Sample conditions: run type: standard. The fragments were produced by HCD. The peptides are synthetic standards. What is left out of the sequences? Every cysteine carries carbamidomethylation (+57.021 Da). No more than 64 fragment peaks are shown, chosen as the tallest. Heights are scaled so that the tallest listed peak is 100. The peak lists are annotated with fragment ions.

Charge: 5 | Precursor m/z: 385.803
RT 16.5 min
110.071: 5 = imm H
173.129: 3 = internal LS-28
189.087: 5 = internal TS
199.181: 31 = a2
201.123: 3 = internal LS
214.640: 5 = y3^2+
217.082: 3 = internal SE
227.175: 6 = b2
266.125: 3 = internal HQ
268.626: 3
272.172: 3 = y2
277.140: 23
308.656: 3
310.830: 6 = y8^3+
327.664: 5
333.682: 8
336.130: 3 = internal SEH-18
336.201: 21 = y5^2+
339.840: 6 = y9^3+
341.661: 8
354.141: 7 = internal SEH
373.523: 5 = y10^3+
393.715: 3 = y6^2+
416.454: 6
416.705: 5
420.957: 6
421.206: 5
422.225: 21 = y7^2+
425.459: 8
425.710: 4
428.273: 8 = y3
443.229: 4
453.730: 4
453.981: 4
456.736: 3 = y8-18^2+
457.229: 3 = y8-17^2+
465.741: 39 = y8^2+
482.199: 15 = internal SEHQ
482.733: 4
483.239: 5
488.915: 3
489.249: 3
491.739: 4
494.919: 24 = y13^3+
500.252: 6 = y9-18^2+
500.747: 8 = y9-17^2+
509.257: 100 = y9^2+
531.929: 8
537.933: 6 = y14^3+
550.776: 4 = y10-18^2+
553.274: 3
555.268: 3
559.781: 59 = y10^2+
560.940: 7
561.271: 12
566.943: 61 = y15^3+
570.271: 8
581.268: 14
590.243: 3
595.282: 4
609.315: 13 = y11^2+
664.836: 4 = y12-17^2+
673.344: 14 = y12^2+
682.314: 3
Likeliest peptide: LLSEHQVTSSGDKDRPR
Posterior probability: 99%
Also possible: none
Modifications: none
Elemental formula: C79H133N27O29
Calculated monoisotopic mass: 1923.9763 Da
Neutral mass: 1923.979 Da
Residues whose order the peaks leave open: K13-D14, P16-R17